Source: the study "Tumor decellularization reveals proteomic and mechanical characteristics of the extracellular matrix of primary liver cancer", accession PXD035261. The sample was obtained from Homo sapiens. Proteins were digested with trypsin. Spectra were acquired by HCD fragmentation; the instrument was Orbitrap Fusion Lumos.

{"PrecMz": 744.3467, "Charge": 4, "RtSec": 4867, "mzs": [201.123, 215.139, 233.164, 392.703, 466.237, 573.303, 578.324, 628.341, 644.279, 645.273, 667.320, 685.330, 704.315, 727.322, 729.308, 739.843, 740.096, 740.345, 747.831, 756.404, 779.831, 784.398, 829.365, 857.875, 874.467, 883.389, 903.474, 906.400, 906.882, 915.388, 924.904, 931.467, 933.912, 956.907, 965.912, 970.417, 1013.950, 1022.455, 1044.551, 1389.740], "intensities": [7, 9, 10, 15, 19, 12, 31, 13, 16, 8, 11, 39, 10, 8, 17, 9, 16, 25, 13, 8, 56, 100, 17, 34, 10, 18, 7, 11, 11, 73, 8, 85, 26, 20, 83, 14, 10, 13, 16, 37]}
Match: HAELSFVFLTDGVTGN(+0.98)DSLHESAHSM(+15.99)R [0.75]
Precursor neutral mass: 2973.358 Da
Fragment assignments:
mz,ion
201.123,internal LS
215.139,internal LT
392.703,b7(2+)
466.237,b8(2+)
573.303,b10(2+)
644.279,y18(3+)
667.320,b6-H2O
685.330,b6
704.315,y6
729.308,y13(2+)
739.843,prec-H2O(4+)
740.096,prec-NH3(4+)
740.345,prec-NH3(4+) iso1
747.831,y14-CH4SO(2+)
756.404,a7
779.831,y14(2+)
784.398,b7
829.365,y15(2+)
857.875,y16(2+)
883.389,y17-CH4SO(2+)
903.474,a8
906.882,y17-NH3(2+)
915.388,y17(2+)
931.467,b8
933.912,y18-CH4SO(2+)
956.907,y18-H2O(2+)
965.912,y18(2+)
970.417,y8
1013.950,y19-NH3(2+)
1022.455,y19(2+)
1044.551,b9